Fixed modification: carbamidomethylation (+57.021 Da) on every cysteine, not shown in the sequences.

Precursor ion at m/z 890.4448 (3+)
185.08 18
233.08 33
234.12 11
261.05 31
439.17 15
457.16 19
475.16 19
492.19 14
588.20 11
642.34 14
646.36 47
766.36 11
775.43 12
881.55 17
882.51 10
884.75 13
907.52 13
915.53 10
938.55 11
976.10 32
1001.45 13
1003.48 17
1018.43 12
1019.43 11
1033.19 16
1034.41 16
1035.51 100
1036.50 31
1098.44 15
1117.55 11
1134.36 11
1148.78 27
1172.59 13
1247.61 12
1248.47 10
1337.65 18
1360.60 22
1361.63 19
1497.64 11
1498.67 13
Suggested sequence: EMITMLHYDLLHHPYEPSGNK[Label:13C(6)15N(2)]K[Label:13C(6)15N(2)]
Probability: 99%
Mods: a heavy SILAC label on K21 and a heavy SILAC label on K22
Mass error: +0.5 ppm
Taxon: Homo sapiens
Residues the ladder does not order: E1-M2, M5-L6, Y8-D9, P17-K22
Fragment ions:
185.08 18 ?
233.08 33 a(2)+
234.12 11 ?
261.05 31 b(2)+
439.17 15 ?
457.16 19 b(4)-H2O+
475.16 19 b(4)+
492.19 14 ?
588.20 11 b(5)-H2O+
642.34 14 ?
646.36 47 y(6)+
766.36 11 y(19)+++
775.43 12 y(7)+
881.55 17 ?
882.51 10 ?
884.75 13 precursor-H2O+++
907.52 13 y(15)++
915.53 10 ?
938.55 11 y(8)+
976.10 32 y(16)++
1001.45 13 b(8)-H2O+
1003.48 17 b(16)-H2O++
1018.43 12 y(9)-NH3+
1019.43 11 ?
1033.19 16 ?
1034.41 16 ?
1035.51 100 y(9)+
1036.50 31 y(9)+ isotope
1098.44 15 y(18)++
1117.55 11 ?
1134.36 11 b(9)+
1148.78 27 y(19)++
1172.59 13 y(10)+
1247.61 12 b(10)+
1248.47 10 b(10)+ isotope
1337.65 18 ?
1360.60 22 b(11)+
1361.63 19 b(11)+ isotope
1497.64 11 b(12)+
1498.67 13 b(12)+ isotope

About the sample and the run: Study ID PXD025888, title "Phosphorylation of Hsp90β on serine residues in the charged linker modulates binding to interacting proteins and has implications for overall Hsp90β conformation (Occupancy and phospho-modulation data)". Sample from Homo sapiens. Spectrometer: Orbitrap Fusion. Fragments were measured at unit resolution, so match them within 0.5 m/z.